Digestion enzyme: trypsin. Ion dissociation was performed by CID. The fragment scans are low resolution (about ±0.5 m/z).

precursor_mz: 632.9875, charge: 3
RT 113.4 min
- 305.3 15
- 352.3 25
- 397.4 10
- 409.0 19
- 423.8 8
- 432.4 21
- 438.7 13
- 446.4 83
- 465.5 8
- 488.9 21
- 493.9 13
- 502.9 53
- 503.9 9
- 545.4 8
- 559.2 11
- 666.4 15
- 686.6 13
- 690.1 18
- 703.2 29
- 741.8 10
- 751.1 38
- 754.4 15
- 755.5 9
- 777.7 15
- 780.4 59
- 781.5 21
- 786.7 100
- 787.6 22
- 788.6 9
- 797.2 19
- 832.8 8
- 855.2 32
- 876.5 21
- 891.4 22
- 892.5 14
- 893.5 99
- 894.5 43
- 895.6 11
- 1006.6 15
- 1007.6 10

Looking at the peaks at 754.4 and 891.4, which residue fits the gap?
The two peaks differ by 137.0; this matches histidine (H), residue mass 137.1.

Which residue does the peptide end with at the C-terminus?
The residue is lysine (K).

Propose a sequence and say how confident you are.
STHAELDHILNFVDASK (confidence 99%)

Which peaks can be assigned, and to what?
y3 305.3; y6 666.4; y7 780.4; y8 893.5; y9 1006.6; y12 2+ 686.6; y13 2+ 751.1; y14 2+ 786.7; y15 2+ 855.2; b7 754.4; b8 891.4; b8 2+ 446.4; b9 2+ 502.9; b10 2+ 559.2; b12 2+ 690.1; b14 2+ 797.2; b15 2+ 832.8; b7 iso1 755.5; y7 iso1 781.5; b8 iso1 892.5; y8 iso1 894.5; y9 iso1 1007.6

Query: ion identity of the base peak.
The ion at m/z 786.7 is y14 2+, corresponding to the last 14 residues (AELDHILNFVDASK), charge 2+.

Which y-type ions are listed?
y3, y6, y7, y8, y9, y12, y13, y14 and y15.